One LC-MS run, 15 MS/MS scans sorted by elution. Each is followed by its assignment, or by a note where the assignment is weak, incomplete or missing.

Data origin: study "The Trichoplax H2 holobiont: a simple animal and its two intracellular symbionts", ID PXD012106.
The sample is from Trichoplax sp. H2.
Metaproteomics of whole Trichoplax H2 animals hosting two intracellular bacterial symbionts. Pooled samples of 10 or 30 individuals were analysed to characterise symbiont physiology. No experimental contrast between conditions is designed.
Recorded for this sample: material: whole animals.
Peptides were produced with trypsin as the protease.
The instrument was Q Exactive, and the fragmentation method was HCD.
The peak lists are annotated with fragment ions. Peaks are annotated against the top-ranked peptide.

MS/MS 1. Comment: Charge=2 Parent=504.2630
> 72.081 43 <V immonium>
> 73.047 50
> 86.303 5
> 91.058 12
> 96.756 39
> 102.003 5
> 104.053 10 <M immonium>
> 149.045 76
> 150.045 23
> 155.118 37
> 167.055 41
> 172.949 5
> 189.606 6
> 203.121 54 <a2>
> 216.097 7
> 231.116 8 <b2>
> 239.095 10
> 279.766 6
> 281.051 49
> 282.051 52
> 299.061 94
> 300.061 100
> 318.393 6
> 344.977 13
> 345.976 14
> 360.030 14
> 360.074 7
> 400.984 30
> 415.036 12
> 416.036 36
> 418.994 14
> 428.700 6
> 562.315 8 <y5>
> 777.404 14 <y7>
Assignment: VMSQTQVSK
Assignment confidence: highly likely, 90%
Other possibilities: none close
Monoisotopic mass: 1006.5117 Da | Share of listed intensity explained: 15% | Neutral mass: 1006.511 Da

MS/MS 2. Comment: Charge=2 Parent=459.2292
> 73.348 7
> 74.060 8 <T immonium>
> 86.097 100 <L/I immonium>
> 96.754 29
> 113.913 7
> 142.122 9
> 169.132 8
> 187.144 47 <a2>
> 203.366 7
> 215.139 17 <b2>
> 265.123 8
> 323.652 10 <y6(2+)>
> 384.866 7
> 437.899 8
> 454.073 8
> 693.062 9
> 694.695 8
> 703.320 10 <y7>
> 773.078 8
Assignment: LTGPC[Carbamidomethyl]GGQK
Assignment confidence: highly likely, 90%
Other possibilities: none close
Monoisotopic mass: 916.4437 Da | Share of listed intensity explained: 61% | Neutral mass: 916.444 Da

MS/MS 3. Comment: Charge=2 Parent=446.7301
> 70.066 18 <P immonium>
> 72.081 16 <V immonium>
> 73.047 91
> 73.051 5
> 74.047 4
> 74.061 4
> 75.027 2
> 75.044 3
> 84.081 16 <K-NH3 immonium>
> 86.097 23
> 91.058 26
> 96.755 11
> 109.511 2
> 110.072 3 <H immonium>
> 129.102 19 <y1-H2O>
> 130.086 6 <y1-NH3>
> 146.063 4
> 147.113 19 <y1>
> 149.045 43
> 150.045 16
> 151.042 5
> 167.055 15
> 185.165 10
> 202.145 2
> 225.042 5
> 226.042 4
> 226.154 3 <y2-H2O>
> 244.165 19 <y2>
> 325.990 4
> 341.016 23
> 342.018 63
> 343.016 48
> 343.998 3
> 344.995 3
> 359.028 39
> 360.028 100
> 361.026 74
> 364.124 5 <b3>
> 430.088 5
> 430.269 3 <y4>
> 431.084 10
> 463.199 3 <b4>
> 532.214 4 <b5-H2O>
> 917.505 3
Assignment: [Gln->pyro-Glu]-QDHVSVPK
Assignment confidence: highly likely, 90%
Other possibilities: none close
Monoisotopic mass: 891.4450 Da | Share of listed intensity explained: 17% | Neutral mass: 891.446 Da

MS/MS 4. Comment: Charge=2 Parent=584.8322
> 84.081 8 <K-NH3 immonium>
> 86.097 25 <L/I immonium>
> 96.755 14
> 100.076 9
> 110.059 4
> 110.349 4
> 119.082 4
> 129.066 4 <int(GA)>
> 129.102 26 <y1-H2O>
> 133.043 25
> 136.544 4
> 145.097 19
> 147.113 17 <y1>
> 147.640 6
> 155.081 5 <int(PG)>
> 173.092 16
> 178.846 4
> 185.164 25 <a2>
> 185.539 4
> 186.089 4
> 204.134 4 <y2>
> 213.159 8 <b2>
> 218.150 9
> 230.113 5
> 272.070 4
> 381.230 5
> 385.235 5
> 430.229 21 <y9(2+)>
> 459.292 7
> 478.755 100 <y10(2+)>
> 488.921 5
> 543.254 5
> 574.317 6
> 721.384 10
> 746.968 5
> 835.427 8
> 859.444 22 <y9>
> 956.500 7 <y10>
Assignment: VLPPGAETISGK
Assignment confidence: highly likely, 90%
Other possibilities: none close
Monoisotopic mass: 1167.6499 Da | Share of listed intensity explained: 59% | Neutral mass: 1167.650 Da
Probable second peptide in the scan: ATC[Carbamidomethyl]NFDLQAK/2 at m/z 584.28, with b2 173.092, y2 218.150, y4 459.292, y5 574.317, y6 721.384, y7 835.427

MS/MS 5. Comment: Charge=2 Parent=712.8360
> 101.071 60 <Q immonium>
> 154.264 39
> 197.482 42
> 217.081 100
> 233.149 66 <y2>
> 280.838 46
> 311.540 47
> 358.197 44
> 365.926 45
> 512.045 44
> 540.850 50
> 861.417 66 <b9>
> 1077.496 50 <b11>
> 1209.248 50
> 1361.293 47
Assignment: GLQPHGDVGSEDTL
Assignment confidence: about even, 60%
Other possibilities: none close
Neutral mass: 1423.657 Da

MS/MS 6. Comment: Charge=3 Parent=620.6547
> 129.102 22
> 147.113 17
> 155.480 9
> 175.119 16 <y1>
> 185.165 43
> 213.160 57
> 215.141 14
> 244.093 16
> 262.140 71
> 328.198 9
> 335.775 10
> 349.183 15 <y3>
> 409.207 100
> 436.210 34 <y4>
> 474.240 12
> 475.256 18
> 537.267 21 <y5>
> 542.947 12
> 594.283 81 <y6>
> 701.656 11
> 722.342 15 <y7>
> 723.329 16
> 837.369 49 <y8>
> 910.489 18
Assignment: [Acetyl]-ASSKGPLVGAIDQGTSSSR
Assignment confidence: highly likely, 90%
Other possibilities: none close
Monoisotopic mass: 1858.9385 Da | Share of listed intensity explained: 34% | Neutral mass: 1858.942 Da

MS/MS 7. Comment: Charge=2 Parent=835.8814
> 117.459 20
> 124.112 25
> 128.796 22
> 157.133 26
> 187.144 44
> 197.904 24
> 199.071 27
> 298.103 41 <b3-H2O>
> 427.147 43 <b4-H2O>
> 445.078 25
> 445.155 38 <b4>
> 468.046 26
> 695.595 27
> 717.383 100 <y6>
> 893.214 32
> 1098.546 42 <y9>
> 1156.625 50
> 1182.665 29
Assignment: [Acetyl]-ADSEQFSFPSEEKK
Assignment confidence: about even, 60%
Other possibilities: none close
Neutral mass: 1669.748 Da

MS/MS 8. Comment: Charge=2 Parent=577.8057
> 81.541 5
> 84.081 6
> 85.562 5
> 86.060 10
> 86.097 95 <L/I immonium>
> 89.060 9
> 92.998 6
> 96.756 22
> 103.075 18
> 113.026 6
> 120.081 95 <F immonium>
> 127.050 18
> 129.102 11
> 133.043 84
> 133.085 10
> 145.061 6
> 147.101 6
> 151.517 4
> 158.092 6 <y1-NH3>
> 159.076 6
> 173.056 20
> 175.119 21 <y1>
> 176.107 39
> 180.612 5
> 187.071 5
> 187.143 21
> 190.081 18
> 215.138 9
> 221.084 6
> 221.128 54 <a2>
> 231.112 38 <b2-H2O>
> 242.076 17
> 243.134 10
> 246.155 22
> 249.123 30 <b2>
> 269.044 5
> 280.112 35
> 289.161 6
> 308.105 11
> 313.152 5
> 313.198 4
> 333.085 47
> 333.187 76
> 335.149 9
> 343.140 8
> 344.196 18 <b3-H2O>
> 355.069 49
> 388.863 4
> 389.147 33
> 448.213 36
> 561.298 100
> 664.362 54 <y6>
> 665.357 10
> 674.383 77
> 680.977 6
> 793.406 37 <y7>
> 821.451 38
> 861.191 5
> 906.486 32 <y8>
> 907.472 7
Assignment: FTLESTTSLR
Assignment confidence: highly likely, 90%
Other possibilities: none close
Monoisotopic mass: 1153.5979 Da | Share of listed intensity explained: 33% | Neutral mass: 1153.597 Da
Probable second peptide in the scan: GDC[Carbamidomethyl]FILDTGR/2 at m/z 577.27, with b2 173.056, b3 333.085, y3 333.187, y4 448.213, y5 561.298, y6 674.383, y7 821.451

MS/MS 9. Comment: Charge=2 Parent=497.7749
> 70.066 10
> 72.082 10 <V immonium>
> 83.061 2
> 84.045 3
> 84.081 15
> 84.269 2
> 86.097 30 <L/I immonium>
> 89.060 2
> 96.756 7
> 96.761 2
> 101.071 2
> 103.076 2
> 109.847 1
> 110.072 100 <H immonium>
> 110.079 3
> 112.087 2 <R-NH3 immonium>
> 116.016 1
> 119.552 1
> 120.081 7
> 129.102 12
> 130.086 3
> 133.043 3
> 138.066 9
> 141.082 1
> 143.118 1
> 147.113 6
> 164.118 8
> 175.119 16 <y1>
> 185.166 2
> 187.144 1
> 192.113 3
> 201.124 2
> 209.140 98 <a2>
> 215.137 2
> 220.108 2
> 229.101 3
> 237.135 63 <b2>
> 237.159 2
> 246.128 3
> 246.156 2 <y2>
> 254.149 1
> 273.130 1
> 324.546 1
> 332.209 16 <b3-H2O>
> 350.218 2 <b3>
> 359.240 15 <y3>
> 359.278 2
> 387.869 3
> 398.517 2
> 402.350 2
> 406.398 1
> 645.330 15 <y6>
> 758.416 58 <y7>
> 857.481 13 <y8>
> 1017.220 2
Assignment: HVLGNDIAR
Assignment confidence: almost certain, 99%
Other possibilities: none close
Monoisotopic mass: 993.5356 Da | Share of listed intensity explained: 76% | Neutral mass: 993.535 Da

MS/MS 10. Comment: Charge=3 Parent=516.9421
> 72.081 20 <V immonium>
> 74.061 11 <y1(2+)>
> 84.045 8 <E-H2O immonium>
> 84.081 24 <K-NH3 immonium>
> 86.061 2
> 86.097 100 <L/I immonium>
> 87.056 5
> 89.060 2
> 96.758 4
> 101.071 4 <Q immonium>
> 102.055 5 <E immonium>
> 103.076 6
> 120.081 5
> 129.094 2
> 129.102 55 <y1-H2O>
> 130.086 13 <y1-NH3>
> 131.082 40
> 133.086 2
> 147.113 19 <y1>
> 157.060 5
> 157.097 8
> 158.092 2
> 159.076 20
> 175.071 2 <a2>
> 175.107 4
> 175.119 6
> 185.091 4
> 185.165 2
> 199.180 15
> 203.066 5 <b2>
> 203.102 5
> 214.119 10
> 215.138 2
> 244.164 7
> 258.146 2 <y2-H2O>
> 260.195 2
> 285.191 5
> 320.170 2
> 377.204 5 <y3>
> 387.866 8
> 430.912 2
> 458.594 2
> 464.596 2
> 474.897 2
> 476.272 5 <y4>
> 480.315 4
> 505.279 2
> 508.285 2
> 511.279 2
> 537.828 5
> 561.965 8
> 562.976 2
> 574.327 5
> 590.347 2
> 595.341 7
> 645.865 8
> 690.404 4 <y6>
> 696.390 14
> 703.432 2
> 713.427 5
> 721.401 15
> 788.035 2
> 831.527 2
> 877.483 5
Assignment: SDSAKQELTLVTEK
Assignment confidence: highly likely, 90%
Other possibilities: none close
Monoisotopic mass: 1547.8043 Da | Share of listed intensity explained: 51% | Neutral mass: 1547.804 Da

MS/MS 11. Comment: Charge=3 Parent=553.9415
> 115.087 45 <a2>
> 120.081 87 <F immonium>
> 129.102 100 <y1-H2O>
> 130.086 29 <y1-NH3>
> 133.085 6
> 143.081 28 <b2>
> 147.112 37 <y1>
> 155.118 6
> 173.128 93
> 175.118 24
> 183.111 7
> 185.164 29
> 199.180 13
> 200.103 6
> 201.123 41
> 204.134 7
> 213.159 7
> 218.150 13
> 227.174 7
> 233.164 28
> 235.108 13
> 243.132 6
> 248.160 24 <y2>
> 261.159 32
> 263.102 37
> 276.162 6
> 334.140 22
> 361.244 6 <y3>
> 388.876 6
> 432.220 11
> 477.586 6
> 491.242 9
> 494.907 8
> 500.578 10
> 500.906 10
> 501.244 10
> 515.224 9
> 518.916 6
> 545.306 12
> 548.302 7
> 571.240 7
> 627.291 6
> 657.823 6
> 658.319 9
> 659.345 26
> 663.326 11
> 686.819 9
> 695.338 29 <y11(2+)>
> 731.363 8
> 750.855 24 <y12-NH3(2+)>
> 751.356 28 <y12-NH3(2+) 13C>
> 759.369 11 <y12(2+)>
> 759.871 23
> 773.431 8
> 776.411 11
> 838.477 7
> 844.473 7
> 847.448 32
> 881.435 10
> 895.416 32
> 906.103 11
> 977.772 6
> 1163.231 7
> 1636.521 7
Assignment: AAQSEFDRQHEITK
Assignment confidence: highly likely, 90%
Other possibilities: none close
Monoisotopic mass: 1658.8012 Da | Share of listed intensity explained: 37% | Neutral mass: 1658.803 Da

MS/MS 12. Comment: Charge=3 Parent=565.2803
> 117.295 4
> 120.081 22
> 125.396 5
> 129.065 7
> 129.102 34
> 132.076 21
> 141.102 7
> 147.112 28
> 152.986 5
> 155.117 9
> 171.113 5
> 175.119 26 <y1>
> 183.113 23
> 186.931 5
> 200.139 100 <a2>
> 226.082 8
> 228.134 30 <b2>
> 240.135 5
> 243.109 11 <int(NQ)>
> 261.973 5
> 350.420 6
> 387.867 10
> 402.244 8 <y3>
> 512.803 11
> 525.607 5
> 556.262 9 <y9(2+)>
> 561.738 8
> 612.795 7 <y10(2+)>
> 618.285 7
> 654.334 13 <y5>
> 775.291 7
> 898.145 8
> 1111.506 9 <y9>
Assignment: NLNQLNDDLHDVQR
Assignment confidence: highly likely, 90%
Other possibilities: none close
Monoisotopic mass: 1692.8180 Da | Share of listed intensity explained: 46% | Neutral mass: 1692.819 Da

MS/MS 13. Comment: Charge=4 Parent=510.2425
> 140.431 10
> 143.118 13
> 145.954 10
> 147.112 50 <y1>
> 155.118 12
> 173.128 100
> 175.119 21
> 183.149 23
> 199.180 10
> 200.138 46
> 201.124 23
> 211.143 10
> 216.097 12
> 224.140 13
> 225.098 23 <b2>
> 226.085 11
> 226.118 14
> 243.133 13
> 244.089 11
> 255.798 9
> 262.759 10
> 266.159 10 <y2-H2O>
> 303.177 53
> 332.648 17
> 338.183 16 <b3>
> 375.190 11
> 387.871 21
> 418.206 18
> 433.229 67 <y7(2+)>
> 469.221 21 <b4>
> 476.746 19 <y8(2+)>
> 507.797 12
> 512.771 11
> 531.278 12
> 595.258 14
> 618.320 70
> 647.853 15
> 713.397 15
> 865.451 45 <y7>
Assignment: HSLMGC[Carbamidomethyl]SIEASPNQIEHK
Assignment confidence: highly likely, 90%
Other possibilities: none close
Monoisotopic mass: 2036.9408 Da | Share of listed intensity explained: 28% | Neutral mass: 2036.941 Da

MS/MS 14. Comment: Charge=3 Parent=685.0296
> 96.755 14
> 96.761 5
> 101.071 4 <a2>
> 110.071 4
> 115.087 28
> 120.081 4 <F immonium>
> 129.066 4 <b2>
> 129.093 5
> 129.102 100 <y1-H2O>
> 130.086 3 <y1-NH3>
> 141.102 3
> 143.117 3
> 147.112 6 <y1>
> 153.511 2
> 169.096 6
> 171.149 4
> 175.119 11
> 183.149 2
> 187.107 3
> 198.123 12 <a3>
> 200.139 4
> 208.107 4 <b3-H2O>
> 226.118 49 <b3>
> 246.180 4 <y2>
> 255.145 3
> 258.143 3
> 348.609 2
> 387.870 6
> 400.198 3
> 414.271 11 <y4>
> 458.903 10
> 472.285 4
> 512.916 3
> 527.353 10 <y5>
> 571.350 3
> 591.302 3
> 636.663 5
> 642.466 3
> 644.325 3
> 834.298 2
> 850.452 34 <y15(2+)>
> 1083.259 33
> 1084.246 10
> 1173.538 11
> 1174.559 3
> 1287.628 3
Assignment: GAPQPSNFRIDEVDLPAVK
Assignment confidence: highly likely, 90%
Other possibilities: none close
Monoisotopic mass: 2052.0640 Da | Share of listed intensity explained: 55% | Neutral mass: 2052.067 Da

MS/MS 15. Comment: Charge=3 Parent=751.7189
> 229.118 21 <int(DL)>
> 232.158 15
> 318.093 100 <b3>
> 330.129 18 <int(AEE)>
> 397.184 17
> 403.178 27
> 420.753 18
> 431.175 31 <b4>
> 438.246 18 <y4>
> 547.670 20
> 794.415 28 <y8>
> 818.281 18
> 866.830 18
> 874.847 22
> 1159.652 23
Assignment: SDDLIAEEVIQFVAGEVGPHK
Assignment confidence: about even, 60%
Other possibilities: none close
Neutral mass: 2252.135 Da